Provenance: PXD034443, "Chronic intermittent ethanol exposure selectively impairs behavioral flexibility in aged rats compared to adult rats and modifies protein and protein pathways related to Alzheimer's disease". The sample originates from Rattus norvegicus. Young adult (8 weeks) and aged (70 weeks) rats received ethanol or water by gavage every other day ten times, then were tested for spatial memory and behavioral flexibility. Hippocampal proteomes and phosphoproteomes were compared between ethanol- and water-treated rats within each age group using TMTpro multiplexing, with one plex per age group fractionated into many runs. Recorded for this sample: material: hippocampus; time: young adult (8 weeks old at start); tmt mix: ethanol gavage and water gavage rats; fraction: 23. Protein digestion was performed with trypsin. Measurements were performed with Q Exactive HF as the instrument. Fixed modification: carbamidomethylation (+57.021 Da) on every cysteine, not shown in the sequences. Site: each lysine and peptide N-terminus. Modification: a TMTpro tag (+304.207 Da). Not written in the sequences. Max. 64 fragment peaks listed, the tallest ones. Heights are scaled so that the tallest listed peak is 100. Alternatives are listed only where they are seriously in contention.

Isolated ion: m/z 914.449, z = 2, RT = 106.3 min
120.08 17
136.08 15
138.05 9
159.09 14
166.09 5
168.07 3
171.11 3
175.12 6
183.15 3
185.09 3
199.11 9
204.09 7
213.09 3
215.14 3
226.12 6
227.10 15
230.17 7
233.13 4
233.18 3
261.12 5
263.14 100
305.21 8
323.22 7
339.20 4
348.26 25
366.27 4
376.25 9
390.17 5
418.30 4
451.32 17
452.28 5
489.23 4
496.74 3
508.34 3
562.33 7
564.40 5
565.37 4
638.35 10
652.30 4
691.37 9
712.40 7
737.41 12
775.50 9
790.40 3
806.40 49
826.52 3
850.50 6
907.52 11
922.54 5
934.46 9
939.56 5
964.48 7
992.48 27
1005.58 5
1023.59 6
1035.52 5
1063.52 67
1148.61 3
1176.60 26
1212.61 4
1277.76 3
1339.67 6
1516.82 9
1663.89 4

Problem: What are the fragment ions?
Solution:
y1	166.09
y2	263.14
y4	489.23
y5	652.30
b1	376.25
b2	562.33
b3	691.37
b4	806.40
b5	992.48
b6	1063.52
b7	1176.60
b8	1339.67
a1	348.26
a5	964.48
a6	1035.52
a7	1148.61
internal PE-CO	199.11
internal PE	227.10
internal YP-CO	233.13
internal YP	261.12
internal YPE	390.17
F immonium	120.08
Y immonium	136.08
W immonium	159.09
cleaved tag	305.21

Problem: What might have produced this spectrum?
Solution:
1. AWEDWAIYPEPF, confident, 99%

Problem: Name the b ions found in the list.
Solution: b1, b2, b3, b4, b5, b6, b7 and b8.